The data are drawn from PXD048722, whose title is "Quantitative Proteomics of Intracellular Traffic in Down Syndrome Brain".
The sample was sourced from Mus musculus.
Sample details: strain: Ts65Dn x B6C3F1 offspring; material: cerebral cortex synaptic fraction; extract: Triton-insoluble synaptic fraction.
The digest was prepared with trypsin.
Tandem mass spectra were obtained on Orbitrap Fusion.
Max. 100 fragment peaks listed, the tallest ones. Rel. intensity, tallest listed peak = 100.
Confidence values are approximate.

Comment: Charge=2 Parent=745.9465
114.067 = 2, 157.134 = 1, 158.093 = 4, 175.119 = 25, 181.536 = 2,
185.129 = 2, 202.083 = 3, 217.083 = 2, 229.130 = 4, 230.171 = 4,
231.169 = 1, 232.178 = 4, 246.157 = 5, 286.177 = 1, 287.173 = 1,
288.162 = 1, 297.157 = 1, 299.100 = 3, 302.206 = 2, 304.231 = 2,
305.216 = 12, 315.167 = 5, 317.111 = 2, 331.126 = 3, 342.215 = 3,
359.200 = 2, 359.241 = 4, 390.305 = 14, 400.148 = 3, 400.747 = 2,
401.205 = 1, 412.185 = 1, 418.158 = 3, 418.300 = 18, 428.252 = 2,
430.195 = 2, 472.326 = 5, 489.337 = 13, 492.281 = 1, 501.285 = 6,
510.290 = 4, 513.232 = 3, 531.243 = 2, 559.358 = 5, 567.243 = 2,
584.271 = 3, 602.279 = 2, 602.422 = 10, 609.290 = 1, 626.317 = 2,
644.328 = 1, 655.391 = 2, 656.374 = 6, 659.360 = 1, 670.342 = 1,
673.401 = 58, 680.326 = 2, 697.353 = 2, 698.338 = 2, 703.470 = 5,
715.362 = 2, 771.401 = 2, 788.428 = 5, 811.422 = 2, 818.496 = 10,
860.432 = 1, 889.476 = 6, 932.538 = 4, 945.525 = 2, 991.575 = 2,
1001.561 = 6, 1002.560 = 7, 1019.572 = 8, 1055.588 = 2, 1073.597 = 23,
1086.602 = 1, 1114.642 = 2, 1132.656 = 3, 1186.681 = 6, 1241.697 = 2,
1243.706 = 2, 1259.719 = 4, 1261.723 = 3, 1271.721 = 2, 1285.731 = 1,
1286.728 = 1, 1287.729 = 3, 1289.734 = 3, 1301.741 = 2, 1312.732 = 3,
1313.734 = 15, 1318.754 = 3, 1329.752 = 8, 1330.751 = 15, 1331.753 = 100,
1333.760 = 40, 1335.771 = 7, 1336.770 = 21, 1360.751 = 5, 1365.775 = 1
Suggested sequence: [TMTpro]-IALTDNSLIAR
Estimated confidence: very high, 99%
Elemental formula: C59[13C]7H116N16[15N]2O20
Monoisotopic mass: 1489.8789 Da
Error: -0.3 ppm
Bond coverage: 10 of 10
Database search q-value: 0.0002
Protein's organism: Mus musculus
Stretches of unproven order: none
Ion assignments: AL-CO internal at 157.134; y1-NH3 at 158.093; y1 at 175.119; AL internal at 185.129; NS internal at 202.083; TD internal at 217.083; y2-NH3 at 229.130; y2 at 246.157; ALT internal at 286.177; NSL-H2O internal at 297.157; DNS-H2O internal at 299.100; tag ion at 305.216; NSL internal at 315.167; DNS internal at 317.111; TDN internal at 331.126; y3-NH3 at 342.215; y3 at 359.241; a1 at 390.305; ALTD internal at 401.205; TDNS internal at 418.158; b1 at 418.300; NSLI internal at 428.252; DNSL internal at 430.195; y4 at 472.326; b2 at 489.337; y5 at 559.358; b3 at 602.422; y6-H2O at 655.391; y6-NH3 at 656.374; y6 at 673.401; b4 at 703.470; y7-NH3 at 771.401; y7 at 788.428; b5 at 818.496; y8 at 889.476; b6 at 932.538; a7 at 991.575; b7-H2O at 1001.561; y9 at 1002.560; b7 at 1019.572; y10-H2O at 1055.588; y10 at 1073.597; b8-H2O at 1114.642; b8 at 1132.656